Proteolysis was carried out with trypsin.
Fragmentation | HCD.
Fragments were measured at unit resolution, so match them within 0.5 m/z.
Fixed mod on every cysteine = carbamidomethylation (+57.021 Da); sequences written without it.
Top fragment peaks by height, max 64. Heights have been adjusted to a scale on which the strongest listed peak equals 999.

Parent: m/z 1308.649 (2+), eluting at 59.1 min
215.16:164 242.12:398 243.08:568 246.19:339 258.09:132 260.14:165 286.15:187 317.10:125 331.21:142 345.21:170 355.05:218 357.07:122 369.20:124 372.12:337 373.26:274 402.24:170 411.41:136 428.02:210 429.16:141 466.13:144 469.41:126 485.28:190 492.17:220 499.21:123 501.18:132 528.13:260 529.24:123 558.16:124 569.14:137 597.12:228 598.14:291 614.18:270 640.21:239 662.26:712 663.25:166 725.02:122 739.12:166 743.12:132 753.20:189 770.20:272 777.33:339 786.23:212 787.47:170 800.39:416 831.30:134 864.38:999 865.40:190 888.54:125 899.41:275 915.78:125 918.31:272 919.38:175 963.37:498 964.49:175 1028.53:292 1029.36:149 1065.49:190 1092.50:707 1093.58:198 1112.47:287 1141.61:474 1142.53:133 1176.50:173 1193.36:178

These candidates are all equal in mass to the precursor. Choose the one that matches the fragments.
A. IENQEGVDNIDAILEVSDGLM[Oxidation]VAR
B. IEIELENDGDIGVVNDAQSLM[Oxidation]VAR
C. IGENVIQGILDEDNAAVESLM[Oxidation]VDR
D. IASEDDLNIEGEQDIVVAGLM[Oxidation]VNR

A, that is, IENQEGVDNIDAILEVSDGLM[Oxidation]VAR.

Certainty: high, 99%
What each peak is: 215.16 (a_2), 243.08 (b_2), 246.19 (y_2), 345.21 (y_3), 357.07 (b_3), 485.28 (b_4), 492.17 (y_4), 597.12 (b_5-NH3), 614.18 (b_5), 662.26 (y_6), 663.25 (y_6 13C), 770.20 (b_7), 777.33 (y_7), 800.39 (y_15-H2O^2+), 864.38 (y_8), 865.40 (y_8 13C), 963.37 (y_9), 964.49 (y_9 13C), 1092.50 (y_10), 1093.58 (y_10 13C), 1112.47 (b_10)